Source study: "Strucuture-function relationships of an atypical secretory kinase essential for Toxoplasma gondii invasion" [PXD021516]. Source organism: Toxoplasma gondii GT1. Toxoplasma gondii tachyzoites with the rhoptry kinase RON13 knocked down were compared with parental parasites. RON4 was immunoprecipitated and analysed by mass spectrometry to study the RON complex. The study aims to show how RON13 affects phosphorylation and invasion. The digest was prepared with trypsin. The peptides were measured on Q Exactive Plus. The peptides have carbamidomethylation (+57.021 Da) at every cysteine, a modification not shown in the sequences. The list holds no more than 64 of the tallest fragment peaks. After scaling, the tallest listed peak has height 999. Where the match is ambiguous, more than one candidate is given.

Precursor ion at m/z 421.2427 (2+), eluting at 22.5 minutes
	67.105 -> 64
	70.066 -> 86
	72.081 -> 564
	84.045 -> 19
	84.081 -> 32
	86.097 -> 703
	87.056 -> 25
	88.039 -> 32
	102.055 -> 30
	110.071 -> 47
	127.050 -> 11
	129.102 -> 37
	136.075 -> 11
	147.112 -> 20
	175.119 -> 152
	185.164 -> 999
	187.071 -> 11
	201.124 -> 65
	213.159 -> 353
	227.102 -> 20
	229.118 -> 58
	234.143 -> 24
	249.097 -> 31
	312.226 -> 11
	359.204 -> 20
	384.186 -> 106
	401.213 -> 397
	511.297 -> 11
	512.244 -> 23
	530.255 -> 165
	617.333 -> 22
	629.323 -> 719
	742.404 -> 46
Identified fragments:
mz,ion
175.119,y1 +R
401.213,y3 +PE
530.255,y4 +E
629.323,y5 +V
742.404,y6 +I
213.159,b2 +VI
312.226,b3 +V
384.186,y3-NH3
512.244,y4-H2O
185.164,a2
201.124,int VE-CO
227.102,int EP
229.118,int VE
70.066,P immonium
72.081,V immonium
84.045,E-H2O immonium
86.097,L/I immonium
102.055,E immonium
First choice: VIVEPER
Estimated confidence: 0.99
Could also be: -
Calculated mass: 840.4705 Da; Precursor mass error: +0.4 ppm; Share of listed intensity explained: 92%; Bond coverage: 5 of 6; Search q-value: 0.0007; Taxon: Toxoplasma gondii; Neutral mass: 840.471 Da